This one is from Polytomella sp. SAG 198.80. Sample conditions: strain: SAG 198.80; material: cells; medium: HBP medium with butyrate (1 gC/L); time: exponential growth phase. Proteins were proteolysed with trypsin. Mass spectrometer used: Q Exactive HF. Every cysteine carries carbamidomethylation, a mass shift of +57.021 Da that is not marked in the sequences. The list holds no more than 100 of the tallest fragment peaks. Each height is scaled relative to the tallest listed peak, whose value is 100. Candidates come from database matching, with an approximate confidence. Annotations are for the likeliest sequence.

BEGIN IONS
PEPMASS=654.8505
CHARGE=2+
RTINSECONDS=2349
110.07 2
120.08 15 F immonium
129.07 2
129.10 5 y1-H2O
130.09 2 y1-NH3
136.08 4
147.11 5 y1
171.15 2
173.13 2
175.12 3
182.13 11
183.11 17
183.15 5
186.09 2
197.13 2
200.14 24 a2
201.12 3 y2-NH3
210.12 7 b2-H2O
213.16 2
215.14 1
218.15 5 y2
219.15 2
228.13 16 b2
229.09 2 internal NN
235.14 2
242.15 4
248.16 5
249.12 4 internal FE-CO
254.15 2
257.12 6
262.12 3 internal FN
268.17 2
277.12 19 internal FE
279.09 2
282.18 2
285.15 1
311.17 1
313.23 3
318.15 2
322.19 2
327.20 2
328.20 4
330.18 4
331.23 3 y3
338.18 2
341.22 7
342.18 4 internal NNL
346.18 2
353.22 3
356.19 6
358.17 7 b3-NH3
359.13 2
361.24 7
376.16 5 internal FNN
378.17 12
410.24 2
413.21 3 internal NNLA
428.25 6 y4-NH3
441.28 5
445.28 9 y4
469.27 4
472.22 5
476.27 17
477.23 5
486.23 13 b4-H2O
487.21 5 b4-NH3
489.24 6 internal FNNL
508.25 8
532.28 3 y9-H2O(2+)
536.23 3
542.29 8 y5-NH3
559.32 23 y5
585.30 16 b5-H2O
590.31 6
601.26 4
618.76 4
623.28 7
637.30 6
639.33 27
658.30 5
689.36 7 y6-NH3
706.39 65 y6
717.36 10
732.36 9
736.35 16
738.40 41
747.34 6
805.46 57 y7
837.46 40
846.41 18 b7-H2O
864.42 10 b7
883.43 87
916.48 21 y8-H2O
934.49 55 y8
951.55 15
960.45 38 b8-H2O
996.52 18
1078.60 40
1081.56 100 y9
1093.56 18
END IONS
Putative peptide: QVFEVFNNLAK
Probability correct: 99%
Monoisotopic mass: 1307.6874 Da; Bonds covered: 9 of 10; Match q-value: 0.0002; Protein match: RNA helicase (PPAR00522_LOCUS5932, A0A7S0UVH6); Location: 187-197; Measured neutral mass: 1307.686 Da; Residues whose order the peaks leave open: Q1-V2
Probable co-eluting peptide: GAVGALVVYDITK (2+, m/z 653.38): b2 129.07; y2 248.16; b4 285.15; b5 356.19; y3 361.24; b6 469.27; y4 476.27; y5 639.33; y10 1078.60